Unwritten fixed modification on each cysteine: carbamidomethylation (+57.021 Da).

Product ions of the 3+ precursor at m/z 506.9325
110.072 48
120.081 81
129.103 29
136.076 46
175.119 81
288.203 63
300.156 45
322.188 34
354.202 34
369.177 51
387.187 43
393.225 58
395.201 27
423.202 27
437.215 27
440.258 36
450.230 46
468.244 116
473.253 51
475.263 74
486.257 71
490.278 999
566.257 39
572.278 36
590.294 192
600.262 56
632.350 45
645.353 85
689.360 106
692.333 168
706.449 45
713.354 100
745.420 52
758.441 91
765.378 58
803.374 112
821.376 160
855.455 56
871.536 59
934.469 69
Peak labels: y1+ +R (175.119) | y2+ +F (322.188) | y3+ +A (393.225) | y4+ +P (490.278) | y6+ +SD (692.333) | y7+ +E (821.376) | y8+ +L (934.469) | b5+ (486.257) | y4-NH3+ (473.253) | y7-H2O+ (803.374) | b5-H2O+ (468.244) | internal-VAE (300.156) | internal-SVAE (387.187) | immonium F (120.081)
Interpretation: VSVAEVLESDPAFR, probability 0.99
Formula: C67H107N17O23 | Monoisotopic mass: 1517.7726 Da | Error: +2.0 ppm | Intensity explained: 58% | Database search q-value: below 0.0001 | Protein's organism: Toxoplasma gondii | Neutral mass: 1517.776 Da
Looks chimeric with: LPEMELLVDSVNR/3 at m/z 505.60, with y4+ (475.263) | y5+ (590.294) | y6+ (689.360) | b6+ (713.354)

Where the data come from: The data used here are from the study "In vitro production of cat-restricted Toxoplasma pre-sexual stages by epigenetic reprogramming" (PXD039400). Organisms in this study: Homo sapiens and Toxoplasma gondii RH. Sample conditions: strain: RH AP2XII-1 mAID / AP2XI-2 mAID; material: infected human foreskin fibroblast cells; genotype: AP2XII-1 and AP2XI-2 conditional double knockdown (auxin-inducible degron); treatment: indole-3-acetic acid (AP2 depletion); time: 48 h; medium: DMEM with 10% fetal bovine serum. The digesting enzyme was trypsin. Instrument: Q Exactive HF.